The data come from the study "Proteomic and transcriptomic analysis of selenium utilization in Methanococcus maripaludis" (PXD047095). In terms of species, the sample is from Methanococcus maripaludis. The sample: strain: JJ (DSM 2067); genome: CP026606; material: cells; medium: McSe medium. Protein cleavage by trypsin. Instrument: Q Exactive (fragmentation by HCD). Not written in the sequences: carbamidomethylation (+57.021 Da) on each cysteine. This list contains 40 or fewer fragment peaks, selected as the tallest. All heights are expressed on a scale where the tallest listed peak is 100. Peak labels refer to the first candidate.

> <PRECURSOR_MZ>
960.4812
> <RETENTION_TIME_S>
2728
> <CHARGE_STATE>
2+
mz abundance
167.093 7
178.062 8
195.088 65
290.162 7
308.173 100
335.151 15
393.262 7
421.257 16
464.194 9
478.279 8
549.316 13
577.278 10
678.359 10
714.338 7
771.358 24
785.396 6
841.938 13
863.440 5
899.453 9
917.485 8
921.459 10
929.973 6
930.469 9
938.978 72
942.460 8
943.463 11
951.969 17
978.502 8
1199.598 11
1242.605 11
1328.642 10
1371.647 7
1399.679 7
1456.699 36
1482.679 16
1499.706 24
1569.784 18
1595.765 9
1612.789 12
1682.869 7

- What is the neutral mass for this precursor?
  With 1.00728 as the proton mass, (m/z − 1.00728) × 2 = 1918.948 Da.

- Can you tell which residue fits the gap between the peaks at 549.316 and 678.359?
  The match is glutamate (E): gap 129.043, residue mass 129.043.

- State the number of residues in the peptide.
  Residues: 17.

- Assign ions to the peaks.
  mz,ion
335.151,y2 +CR
464.194,y3 +E
577.278,y4 +L
714.338,y5 +H
771.358,y6 +G
942.460,y7 +K[Carbamyl]
1242.605,y10 +SNV
1371.647,y11 +E
1499.706,y13 +GA
1612.789,y14 +I
863.440,y15++ +L
195.088,b2 +GH
308.173,b3 +L
421.257,b4 +I
478.279,b5 +G
549.316,b6 +A
678.359,b7 +E
978.502,b10 +SNV
1482.679,y13-NH3
1595.765,y14-NH3
290.162,b3-H2O
167.093,a2
393.262,a4
951.969,precursor-NH3++

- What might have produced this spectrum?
  GHLIGAESNVK[Carbamyl]GHLECR
Reliability: 90%

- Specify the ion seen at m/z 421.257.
  Peak at m/z 421.257, assigned b4: the first 4 residues (GHLI), charge 1+.

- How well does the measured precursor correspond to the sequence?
  Against the calculated m/z of 960.4789, the error is +2.4 ppm.

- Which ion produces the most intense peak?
  The ion b3 accounts for m/z 308.173: the first 3 residues (GHL), charge 1+.